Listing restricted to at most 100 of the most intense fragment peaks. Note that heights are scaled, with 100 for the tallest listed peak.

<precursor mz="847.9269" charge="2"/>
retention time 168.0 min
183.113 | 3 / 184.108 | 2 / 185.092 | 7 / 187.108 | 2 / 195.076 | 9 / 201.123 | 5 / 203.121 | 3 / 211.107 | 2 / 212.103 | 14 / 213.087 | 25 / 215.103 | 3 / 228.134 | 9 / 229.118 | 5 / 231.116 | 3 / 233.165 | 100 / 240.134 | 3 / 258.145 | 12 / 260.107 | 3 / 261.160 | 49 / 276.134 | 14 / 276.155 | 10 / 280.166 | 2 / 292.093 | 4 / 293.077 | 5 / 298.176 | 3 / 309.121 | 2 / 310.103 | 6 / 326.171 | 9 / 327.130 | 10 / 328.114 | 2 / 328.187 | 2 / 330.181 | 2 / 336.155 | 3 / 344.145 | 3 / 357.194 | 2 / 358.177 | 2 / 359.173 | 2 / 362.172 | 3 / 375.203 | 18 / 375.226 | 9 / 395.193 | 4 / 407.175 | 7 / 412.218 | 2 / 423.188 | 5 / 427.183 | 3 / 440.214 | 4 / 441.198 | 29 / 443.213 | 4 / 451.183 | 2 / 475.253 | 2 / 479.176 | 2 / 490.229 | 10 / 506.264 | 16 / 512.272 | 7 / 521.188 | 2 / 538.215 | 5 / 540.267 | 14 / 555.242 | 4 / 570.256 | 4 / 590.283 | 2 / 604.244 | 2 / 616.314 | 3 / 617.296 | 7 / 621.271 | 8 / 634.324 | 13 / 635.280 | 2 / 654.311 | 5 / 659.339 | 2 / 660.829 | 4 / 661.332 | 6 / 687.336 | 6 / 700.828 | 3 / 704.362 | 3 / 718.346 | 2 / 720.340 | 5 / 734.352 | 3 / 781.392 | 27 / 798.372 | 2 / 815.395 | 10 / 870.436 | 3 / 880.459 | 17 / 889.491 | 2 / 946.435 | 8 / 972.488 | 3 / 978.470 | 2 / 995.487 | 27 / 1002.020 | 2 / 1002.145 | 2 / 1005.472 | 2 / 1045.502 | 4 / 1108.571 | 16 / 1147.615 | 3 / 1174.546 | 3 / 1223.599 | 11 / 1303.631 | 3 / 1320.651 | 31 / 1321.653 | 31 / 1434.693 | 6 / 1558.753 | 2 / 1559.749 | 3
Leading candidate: FLNPDIDVFQMVEK
Estimated confidence: 99%
Modified residues: none
Elemental formula: C78H119N17O23S
Monoisotopic mass: 1693.8385 Da
Matched intensity: 72%
Bonds covered: 11 of 13
From protein: S-adenosylmethionine:tRNA ribosyltransferase-isomerase (queA-2, Q8KCU4)
Protein's organism: Chlorobaculum tepidum
Stretches of unproven order: F1-L2, E13-K14
Fragment ions: y2+ 276.155; y3+ 375.226; y4+ 506.264; y5+ 634.324; y6+ 781.392; y7+ 880.459; y8+ 995.487; y9+ 1108.571; y10+ 1223.599; y11++ 660.829; y12+ 1434.693; b2+ 261.160; b3+ 375.203; b7+ 815.395; y2-H2O+ 258.145; y5-H2O+ 616.314; y5-NH3+ 617.296; y8-NH3+ 978.470; y11-NH3+ 1303.631; b3-H2O+ 357.194; b3-NH3+ 358.177; b5-NH3+ 570.256; b7-NH3+ 798.372; a2+ 233.165; int(NP-CO) 184.108; int(PD-CO) 185.092; int(DV-CO) 187.108; int(DI-CO) 201.123; int(MV-CO) 203.121; int(NP) 212.103; int(PD) 213.087; int(DV) 215.103; int(LN) 228.134; int(DI) 229.118; int(MV) 231.116; int(QM) 260.107; int(FQ) 276.134; int(PDI) 326.171; int(NPD) 327.130; int(IDV) 328.187; int(DID) 344.145; int(QMV) 359.173; int(DVF) 362.172; int(FQM) 407.175; int(LNPD) 440.214; int(PDID) 441.198; int(DIDV) 443.213; int(IDVF) 475.253; int(DVFQ) 490.229; int(PDIDV) 540.267; int(PDIDVF) 687.336

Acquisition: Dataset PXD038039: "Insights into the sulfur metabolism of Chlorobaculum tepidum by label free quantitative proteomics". The specimen is from Chlorobaculum tepidum TLS. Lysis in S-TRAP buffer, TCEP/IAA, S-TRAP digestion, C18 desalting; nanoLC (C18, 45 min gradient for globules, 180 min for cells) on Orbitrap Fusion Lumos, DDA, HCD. Conditions of this sample: material: whole cell lysate; time: 20 hours post incubation. Proteins were cut into peptides with trypsin. MS/MS fragmentation: HCD.